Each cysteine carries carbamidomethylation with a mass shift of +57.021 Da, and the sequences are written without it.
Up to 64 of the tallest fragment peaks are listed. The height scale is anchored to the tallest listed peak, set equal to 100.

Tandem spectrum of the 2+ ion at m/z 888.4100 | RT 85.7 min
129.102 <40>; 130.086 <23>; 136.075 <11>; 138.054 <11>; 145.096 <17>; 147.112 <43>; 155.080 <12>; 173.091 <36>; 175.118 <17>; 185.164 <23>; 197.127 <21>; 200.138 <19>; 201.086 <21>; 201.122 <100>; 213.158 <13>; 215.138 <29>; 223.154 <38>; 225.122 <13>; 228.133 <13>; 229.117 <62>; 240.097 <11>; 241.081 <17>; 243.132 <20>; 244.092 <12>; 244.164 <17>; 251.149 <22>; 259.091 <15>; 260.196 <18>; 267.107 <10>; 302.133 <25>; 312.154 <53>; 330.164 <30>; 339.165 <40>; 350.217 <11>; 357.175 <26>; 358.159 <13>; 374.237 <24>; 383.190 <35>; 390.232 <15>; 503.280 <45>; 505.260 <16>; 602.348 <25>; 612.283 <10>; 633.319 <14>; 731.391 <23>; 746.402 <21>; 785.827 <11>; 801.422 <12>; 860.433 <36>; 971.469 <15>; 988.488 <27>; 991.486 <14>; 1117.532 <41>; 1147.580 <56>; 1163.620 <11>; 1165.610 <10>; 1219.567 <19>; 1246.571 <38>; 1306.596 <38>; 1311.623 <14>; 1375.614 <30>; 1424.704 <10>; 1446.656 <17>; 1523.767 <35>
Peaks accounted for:
y1 +K 147.112
y2 +L 260.196
y3 +N 374.237
y4 +E 503.280
y5 +V 602.348
y6 +E 731.391
y7 +E 860.433
y8 +Q 988.488
y9 +E 1117.532
y10 +E 1246.571
y11 +E 1375.614
y12 +A 1446.656
b2 +DI 229.117
b3 +T 330.164
y1-H2O 129.102
y1-NH3 130.086
y8-NH3 971.469
b3-H2O 312.154
b4-H2O 383.190
a2 201.122
internal TA-CO 145.096
internal TA-H2O 155.080
internal TA 173.091
internal IT-H2O 197.127
internal NL-CO 200.138
internal AE 201.086
internal IT 215.138
internal NL 228.133
internal EE-H2O 241.081
internal EN 244.092
internal EE 259.091
internal TAE 302.133
internal ENL-H2O 339.165
internal ENL 357.175
internal EEV 358.159
Possible peptides:
1. DITAEEEQEEVENLK	0.99
Share of listed intensity explained: 67% | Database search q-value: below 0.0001 | Stretches of unproven order: D1-I2

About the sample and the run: The sample was sourced from Sparus aurata. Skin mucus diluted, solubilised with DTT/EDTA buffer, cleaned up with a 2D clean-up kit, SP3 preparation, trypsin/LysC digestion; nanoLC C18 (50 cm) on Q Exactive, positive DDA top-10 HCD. Conditions of this sample: material: skin mucus; treatment: hypoxia. Digestion: trypsin. The spectra were recorded on Q Exactive.